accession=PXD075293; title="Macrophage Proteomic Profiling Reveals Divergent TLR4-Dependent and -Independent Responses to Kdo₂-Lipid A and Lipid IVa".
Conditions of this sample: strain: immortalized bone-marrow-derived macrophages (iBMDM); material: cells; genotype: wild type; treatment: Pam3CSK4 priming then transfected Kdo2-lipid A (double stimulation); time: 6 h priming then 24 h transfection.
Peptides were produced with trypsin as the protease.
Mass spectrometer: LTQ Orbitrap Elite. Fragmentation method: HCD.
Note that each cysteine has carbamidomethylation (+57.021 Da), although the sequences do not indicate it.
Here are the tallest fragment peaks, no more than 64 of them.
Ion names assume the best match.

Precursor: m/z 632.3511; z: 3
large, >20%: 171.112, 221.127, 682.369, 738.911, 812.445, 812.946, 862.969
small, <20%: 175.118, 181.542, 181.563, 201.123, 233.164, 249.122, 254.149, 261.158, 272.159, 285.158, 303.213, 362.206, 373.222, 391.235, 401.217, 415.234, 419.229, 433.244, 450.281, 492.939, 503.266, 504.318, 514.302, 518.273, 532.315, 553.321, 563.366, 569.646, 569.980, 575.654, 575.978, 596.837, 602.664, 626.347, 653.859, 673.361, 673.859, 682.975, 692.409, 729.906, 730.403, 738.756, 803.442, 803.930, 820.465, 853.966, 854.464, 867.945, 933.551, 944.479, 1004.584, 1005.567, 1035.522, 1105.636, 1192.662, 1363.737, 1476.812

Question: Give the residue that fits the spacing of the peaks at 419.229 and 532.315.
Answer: Subtraction gives 113.086, which matches the residue mass of leucine or isoleucine (L/I) (113.084).

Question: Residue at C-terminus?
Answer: Arginine, written R.

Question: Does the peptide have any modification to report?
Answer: No, there is none to report.

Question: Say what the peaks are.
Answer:
y1: 175.118
y2: 303.213
y3: 450.281
y4: 563.366
y5: 692.409
y6: 820.465
y7: 933.551
y8: 1004.584
y9: 1105.636
y9++: 553.321
y10: 1192.662
y10++: 596.837
y11++: 653.859
y12: 1363.737
y12++: 682.369
y13: 1476.812
y13++: 738.911
y14++: 812.445
y15++: 862.969
b2: 171.112
b3: 272.159
b4: 419.229
b5: 532.315
y6-NH3: 803.442
y12-H2O++: 673.361
y12-NH3++: 673.859
y13-H2O++: 729.906
y13-NH3++: 730.403
y14-NH3++: 803.930
y15-H2O++: 853.966
y15-NH3++: 854.464
b3-H2O: 254.149
b4-H2O: 401.217
b5-H2O: 514.302
b10-H2O: 944.479
a4: 391.235
a5: 504.318
p-H2O+++: 626.347
internal VT: 201.123
internal TF-CO: 221.127
internal FI-CO: 233.164
internal TF: 249.122
internal FI: 261.158
internal IGN: 285.158
internal TFI: 362.206
y14++ M+1: 812.946

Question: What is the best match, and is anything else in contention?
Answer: AVTFIGNSTAIQELFKR, probability 99%

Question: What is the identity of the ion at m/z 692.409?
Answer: Peak m/z 692.409 -> y5: the last 5 residues (ELFKR), charge 1+.